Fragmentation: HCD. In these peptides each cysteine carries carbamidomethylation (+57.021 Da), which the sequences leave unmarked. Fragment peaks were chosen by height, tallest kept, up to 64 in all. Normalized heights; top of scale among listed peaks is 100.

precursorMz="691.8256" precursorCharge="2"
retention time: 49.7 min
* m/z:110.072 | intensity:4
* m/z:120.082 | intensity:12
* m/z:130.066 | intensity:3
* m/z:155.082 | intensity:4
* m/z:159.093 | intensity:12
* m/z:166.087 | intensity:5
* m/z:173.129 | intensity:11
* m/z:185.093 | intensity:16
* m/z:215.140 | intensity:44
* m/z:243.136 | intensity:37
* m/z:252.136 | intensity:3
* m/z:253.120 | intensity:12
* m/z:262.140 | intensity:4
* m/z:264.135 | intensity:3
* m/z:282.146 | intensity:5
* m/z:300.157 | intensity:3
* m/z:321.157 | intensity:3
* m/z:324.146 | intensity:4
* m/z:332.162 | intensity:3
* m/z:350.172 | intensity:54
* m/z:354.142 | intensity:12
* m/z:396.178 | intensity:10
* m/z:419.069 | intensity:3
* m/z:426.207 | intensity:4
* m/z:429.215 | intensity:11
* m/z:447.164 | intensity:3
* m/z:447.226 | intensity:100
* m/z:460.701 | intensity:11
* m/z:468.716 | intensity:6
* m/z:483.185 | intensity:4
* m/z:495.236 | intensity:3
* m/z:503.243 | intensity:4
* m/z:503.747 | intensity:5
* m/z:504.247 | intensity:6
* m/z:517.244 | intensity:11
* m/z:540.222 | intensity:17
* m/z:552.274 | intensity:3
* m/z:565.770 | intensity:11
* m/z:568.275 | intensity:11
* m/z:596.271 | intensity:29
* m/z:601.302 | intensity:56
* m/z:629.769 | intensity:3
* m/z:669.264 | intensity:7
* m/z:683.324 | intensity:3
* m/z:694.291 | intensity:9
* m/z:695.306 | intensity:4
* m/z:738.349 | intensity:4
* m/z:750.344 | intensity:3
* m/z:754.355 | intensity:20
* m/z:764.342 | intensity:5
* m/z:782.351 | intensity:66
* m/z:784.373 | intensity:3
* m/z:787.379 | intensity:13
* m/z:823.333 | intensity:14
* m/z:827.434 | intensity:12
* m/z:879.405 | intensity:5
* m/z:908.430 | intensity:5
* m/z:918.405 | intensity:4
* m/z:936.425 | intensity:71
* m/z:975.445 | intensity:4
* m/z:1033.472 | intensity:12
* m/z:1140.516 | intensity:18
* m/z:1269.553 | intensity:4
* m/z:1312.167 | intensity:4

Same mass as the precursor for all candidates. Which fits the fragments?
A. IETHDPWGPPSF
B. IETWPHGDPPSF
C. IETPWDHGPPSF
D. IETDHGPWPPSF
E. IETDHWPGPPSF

Choice E (IETDHWPGPPSF).

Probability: 0.99
Annotated peaks: 447.226 -> y4, 936.425 -> b8, 782.351 -> b6, 601.302 -> y6, 350.172 -> y3, 215.140 -> a2, 243.136 -> b2, 596.271 -> b5, 754.355 -> a6, 1140.516 -> y10, 540.222 -> internal TDHW, 185.093 -> internal PS, 787.379 -> y7, 159.093 -> immonium W, 253.120 -> y2, 120.082 -> immonium F, 354.142 -> internal TDH, 1033.472 -> b9, 517.244 -> b9^2+, 568.275 -> a5, 565.770 -> b10^2+, 429.215 -> y4-18, 504.247 -> y5, 468.716 -> b8^2+, 166.087 -> y1, 282.146 -> internal PPS, 879.405 -> b7, 908.430 -> a8, 764.342 -> b6-18, 1269.553 -> y11, 155.082 -> internal PG, 110.072 -> immonium H, 324.146 -> internal HW, 483.185 -> internal ETDH, 252.136 -> internal PGP, 332.162 -> y3-18, 264.135 -> internal PPS-18